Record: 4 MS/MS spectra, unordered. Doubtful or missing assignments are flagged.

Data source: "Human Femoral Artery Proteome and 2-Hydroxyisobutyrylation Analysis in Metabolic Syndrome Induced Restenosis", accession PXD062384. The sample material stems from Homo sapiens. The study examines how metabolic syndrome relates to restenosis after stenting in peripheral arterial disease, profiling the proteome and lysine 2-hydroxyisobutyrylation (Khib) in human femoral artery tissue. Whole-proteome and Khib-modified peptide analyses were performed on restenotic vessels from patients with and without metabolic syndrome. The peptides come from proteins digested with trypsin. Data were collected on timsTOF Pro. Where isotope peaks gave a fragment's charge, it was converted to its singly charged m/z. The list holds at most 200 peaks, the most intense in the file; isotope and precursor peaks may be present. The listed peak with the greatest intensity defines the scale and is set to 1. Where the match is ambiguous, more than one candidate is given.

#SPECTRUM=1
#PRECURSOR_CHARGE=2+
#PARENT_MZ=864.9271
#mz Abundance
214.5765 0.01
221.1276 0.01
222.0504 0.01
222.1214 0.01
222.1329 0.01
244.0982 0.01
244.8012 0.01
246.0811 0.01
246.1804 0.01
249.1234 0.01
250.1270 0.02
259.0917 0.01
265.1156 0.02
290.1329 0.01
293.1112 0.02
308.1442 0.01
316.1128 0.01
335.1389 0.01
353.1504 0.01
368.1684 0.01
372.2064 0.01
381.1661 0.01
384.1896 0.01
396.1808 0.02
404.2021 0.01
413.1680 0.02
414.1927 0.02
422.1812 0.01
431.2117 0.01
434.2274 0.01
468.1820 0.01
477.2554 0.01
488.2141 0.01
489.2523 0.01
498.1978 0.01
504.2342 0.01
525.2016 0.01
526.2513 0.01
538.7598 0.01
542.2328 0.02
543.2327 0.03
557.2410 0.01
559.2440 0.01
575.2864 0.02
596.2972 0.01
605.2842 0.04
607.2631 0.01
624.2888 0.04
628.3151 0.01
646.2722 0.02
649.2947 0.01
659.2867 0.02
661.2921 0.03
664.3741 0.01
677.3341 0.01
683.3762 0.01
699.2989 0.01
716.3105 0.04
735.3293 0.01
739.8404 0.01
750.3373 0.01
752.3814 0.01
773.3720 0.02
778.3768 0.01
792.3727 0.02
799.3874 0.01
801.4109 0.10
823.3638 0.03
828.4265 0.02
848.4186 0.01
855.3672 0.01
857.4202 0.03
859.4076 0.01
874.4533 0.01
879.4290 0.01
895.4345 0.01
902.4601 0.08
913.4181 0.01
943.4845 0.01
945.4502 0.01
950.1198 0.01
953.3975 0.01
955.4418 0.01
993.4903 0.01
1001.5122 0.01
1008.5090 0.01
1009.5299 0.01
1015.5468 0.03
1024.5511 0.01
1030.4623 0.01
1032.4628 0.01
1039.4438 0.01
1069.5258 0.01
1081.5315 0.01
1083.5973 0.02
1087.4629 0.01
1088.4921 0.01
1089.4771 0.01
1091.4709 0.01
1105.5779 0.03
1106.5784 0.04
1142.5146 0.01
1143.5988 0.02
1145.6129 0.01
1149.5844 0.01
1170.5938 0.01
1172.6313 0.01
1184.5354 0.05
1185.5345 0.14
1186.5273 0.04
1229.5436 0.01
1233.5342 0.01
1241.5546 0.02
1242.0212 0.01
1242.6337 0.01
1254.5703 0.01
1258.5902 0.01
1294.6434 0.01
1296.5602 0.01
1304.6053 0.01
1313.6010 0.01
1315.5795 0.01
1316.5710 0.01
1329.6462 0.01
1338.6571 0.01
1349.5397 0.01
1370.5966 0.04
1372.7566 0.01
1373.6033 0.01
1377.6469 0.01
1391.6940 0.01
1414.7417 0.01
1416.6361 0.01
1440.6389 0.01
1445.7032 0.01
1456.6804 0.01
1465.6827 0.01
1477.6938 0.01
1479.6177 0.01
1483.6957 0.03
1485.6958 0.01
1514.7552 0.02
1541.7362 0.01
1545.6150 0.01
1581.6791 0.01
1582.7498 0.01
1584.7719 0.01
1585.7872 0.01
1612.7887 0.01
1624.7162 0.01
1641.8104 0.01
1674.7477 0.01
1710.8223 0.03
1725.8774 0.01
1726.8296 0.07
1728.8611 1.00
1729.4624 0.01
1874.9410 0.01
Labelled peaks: no assignments
ID: no peptide assigned

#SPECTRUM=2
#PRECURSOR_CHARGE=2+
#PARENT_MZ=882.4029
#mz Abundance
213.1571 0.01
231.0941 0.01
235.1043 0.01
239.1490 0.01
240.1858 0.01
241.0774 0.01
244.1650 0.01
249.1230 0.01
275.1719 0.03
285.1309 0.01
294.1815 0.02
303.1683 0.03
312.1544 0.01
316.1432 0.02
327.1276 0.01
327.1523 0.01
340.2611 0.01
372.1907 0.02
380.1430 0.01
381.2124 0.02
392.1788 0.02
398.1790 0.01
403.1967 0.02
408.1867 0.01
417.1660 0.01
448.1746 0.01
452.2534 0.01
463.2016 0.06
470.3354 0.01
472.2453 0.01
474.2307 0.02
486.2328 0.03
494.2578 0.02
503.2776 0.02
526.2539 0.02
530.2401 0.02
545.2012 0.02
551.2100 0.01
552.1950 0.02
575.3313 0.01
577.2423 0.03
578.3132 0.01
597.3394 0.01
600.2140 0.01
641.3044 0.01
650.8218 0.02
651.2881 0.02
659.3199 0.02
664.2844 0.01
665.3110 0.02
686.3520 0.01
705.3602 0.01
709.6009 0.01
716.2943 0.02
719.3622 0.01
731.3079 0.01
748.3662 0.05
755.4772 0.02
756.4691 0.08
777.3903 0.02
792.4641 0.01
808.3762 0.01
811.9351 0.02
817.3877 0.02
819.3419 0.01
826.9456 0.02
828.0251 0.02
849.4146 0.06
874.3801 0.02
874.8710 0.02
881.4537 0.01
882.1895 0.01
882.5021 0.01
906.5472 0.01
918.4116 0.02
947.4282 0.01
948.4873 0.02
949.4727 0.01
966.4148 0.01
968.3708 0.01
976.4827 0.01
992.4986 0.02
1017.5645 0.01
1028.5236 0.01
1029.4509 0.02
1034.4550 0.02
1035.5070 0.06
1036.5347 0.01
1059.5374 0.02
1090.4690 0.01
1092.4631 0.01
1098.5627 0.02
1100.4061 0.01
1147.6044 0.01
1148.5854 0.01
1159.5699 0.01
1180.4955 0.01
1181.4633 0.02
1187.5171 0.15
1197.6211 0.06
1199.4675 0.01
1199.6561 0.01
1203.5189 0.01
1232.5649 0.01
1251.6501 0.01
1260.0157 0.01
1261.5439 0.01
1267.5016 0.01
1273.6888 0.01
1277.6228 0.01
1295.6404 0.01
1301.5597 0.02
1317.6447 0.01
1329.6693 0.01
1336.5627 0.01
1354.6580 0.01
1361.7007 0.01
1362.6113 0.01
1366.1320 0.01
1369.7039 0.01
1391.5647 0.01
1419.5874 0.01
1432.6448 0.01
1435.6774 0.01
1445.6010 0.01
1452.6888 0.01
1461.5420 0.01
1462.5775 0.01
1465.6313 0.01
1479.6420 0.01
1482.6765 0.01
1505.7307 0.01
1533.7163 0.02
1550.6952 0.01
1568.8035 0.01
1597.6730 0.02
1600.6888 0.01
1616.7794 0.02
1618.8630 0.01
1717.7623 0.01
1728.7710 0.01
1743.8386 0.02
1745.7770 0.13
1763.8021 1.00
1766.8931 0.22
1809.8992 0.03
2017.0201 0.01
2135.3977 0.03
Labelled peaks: y2+ +FK = 294.1815, y3+ +S = 381.2124, y4+ +A = 452.2534, y7+ +QVI = 792.4641, y12+ = 1295.6404, y13+ +D(+21.98) = 1432.6448, y14+ +T = 1533.7163, b2+ +ET = 231.0941, b10+ = 1100.4061, b11+ +V = 1199.4675, y12-H2O+ = 1277.6228, b5-H2O+ = 552.1950, b11-H2O+ = 1181.4633, b15-NH3+ = 1600.6888, prec+ = 1763.8021
ID: ETTDTDTADQVIASFK and a sodium ion in place of a proton (+21.982 Da), position not fixed by the fragments
Chance of being right: 40%
Lower-ranked matches: none found

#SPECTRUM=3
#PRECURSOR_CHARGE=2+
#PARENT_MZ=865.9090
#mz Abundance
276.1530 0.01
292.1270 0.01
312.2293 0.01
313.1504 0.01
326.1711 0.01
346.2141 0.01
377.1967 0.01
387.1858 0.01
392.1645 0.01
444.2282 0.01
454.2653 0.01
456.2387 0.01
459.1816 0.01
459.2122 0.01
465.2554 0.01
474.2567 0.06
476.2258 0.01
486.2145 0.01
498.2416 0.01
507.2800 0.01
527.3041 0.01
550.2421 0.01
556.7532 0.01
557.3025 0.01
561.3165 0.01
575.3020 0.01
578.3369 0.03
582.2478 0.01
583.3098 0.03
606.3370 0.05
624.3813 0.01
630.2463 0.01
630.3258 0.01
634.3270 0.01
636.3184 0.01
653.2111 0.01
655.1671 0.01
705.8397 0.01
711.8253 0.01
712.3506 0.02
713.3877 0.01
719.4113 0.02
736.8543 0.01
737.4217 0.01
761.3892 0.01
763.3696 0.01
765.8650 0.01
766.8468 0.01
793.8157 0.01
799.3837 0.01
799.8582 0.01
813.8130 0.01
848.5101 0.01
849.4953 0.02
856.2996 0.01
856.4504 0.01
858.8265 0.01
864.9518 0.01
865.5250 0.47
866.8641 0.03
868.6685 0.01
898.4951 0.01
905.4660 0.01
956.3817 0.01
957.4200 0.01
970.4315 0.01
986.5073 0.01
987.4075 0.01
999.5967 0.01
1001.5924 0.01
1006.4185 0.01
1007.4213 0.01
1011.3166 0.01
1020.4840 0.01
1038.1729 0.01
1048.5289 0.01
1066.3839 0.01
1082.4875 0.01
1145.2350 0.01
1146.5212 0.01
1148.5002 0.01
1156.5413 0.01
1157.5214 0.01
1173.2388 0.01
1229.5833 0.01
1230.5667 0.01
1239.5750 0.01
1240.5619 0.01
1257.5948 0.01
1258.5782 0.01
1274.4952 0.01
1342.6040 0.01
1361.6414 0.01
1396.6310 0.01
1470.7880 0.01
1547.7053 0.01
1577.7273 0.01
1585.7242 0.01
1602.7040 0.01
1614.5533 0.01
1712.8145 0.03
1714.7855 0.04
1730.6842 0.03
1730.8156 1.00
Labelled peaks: y2+ +EK = 276.1530, y3+ +T = 377.1967, y4+ +P = 474.2567, y5+ +T = 575.3020, y6+ +W = 761.3892, y9+ +EEE = 1148.5002, b5+ = 583.3098, b6+ +E = 712.3506, b8+ +EE = 970.4315, y4-H2O+ = 456.2387, y5-H2O+ = 557.3025, b10-H2O+ = 1239.5750, prec+ = 1730.8156
ID: (+26.02)-KGEELEEEWTPTEK
Chance of being right: 25%
Lower-ranked matches: none found

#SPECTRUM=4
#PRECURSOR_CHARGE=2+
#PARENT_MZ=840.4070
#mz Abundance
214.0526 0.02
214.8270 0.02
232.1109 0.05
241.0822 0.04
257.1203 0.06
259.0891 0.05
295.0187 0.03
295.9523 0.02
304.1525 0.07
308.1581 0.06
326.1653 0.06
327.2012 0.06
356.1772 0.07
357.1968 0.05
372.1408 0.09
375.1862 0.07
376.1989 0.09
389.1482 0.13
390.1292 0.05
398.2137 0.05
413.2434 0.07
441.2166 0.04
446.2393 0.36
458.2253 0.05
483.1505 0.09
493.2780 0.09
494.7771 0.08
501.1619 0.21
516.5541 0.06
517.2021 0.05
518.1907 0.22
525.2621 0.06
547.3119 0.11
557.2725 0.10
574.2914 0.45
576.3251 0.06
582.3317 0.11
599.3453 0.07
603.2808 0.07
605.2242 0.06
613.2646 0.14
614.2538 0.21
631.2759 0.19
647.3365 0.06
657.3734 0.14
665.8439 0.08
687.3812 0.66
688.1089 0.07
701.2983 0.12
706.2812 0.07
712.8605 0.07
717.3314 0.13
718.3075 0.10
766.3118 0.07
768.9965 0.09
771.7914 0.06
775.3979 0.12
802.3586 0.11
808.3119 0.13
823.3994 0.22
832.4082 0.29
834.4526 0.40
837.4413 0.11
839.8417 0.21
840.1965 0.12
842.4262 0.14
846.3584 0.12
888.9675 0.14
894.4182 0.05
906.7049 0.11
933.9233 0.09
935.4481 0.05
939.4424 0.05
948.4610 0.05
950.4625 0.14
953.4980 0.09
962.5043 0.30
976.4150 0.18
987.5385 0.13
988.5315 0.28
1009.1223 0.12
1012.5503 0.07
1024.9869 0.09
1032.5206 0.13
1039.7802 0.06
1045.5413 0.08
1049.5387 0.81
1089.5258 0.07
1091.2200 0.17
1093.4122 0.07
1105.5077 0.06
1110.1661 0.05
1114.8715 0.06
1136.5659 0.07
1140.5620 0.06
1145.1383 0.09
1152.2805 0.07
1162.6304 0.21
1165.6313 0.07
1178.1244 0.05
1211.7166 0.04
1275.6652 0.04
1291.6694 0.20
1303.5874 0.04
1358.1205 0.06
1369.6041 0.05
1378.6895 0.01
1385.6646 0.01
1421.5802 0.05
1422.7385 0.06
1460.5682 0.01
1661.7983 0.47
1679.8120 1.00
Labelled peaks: y4+ = 446.2393, y5+ +Q = 574.2914, y6+ +L = 687.3812, y7+ +F = 834.4526, y8+ +Q = 962.5043, y9+ +S = 1049.5387, y9++ = 525.2621, y10+ +I = 1162.6304, y11+ +Q(+0.98) = 1291.6694, b3+ +QME = 389.1482, b4+ +Q(+0.98) = 518.1907, b5+ +I = 631.2759, b6+ +S = 718.3075, b7+ +Q = 846.3584, y5-NH3+ = 557.2725, y9-NH3+ = 1032.5206, b4-NH3+ = 501.1619, b5-H2O+ = 613.2646, b5-NH3+ = 614.2538, b8-NH3+ = 976.4150, a2+ = 232.1109, a5+ = 603.2808, prec+ = 1679.8120, internal Q(+0.98)ISQ = 458.2253
ID: QMEQ(+0.98)ISQFLQAAER
Chance of being right: 98%
Lower-ranked matches: none found
PTMs: deamidation on Q4 | Organism: Homo sapiens